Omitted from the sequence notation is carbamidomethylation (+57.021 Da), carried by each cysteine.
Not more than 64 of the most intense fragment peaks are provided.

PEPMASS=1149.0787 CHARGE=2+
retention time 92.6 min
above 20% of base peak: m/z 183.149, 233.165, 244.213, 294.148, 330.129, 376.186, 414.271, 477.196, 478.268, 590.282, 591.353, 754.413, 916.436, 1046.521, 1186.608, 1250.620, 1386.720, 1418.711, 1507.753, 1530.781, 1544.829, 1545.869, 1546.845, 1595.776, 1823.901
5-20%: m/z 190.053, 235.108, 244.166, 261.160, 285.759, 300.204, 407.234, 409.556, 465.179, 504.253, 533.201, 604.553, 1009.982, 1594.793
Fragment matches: 294.148 y(2), 407.234 y(3), 478.268 y(4), 591.353 y(5), 754.413 y(6), 1046.521 y(8), 1250.620 y(10), 1507.753 y(13), 1594.793 y(14), 261.160 b(2), 376.186 b(3), 590.282 b(5), 414.271 y(4)-CH4SO, 1186.608 y(10)-CH4SO, 1530.781 y(14)-CH4SO, 1009.982 y(18)-H2O 2+, 916.436 b(9)-H2O, 233.165 a(2), 330.129 int(DVD), 477.196 int(FDVD)
Assignment: IFDVDLSGSIGFYEYLALM(+15.99)K - 0.99
Mods: oxidation on M19; Formula: C108H161N21O32S; Monoisotopic mass: 2296.1337 Da; Share of listed intensity explained: 62%; Bond coverage: 12 of 19; Taxon: Entamoeba histolytica; Measured neutral mass: 2296.143 Da

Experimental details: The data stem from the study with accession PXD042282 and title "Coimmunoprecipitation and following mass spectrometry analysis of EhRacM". Organism(s): Entamoeba histolytica HM-1:IMSS. Sample conditions: strain: HM-1:IMSS; material: trophozoites; genotype: empty vector (pEhEx-HA mock); treatment: DSP crosslinking; medium: BIS medium; extract: anti-HA co-immunoprecipitation eluate. Digestion enzyme: trypsin. Instrument for these spectra: Orbitrap Fusion Lumos.